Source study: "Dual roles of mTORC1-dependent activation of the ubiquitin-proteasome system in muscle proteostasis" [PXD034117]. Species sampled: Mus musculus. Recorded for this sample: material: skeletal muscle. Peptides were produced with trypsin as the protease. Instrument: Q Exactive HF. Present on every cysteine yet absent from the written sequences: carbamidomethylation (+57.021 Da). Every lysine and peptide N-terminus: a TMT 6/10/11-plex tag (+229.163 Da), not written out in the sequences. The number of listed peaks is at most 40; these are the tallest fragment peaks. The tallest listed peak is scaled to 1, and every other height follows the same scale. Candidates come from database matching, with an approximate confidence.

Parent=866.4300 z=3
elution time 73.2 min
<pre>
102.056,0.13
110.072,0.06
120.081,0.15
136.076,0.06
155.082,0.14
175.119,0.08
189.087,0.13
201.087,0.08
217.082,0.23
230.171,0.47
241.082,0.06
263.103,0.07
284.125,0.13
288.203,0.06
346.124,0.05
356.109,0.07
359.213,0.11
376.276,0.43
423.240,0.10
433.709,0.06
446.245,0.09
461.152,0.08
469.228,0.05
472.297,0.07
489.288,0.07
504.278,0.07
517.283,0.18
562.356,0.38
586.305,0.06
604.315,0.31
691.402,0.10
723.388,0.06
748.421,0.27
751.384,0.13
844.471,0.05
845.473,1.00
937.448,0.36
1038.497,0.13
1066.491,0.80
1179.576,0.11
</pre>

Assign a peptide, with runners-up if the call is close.
- ESASFDAEISEEDIPGEWK (99%)

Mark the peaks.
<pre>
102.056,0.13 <imm. E>
110.072,0.06 <?>
120.081,0.15 <imm. F>
136.076,0.06 <?>
155.082,0.14 <int PG>
175.119,0.08 <?>
189.087,0.13 <int SE-CO>
201.087,0.08 <int AE>
217.082,0.23 <int SE>
230.171,0.47 <cleaved tag>
241.082,0.06 <?>
263.103,0.07 <int FD>
284.125,0.13 <int PGE>
288.203,0.06 <?>
346.124,0.05 <int SEE>
356.109,0.07 <?>
359.213,0.11 <b1>
376.276,0.43 <y1>
423.240,0.10 <y5²⁺>
433.709,0.06 <?>
446.245,0.09 <b2>
461.152,0.08 <int SEED>
469.228,0.05 <?>
472.297,0.07 <?>
489.288,0.07 <a3>
504.278,0.07 <?>
517.283,0.18 <b3>
562.356,0.38 <y2>
586.305,0.06 <b4-H2O>
604.315,0.31 <b4>
691.402,0.10 <y3>
723.388,0.06 <a5>
748.421,0.27 <y4>
751.384,0.13 <b5>
844.471,0.05 <?>
845.473,1.00 <y5>
937.448,0.36 <b7>
1038.497,0.13 <a8>
1066.491,0.80 <b8>
1179.576,0.11 <b9>
</pre>

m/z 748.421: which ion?
The peak at m/z 748.421 comes from y4, that is, the last 4 residues (GEWK), charge 1+.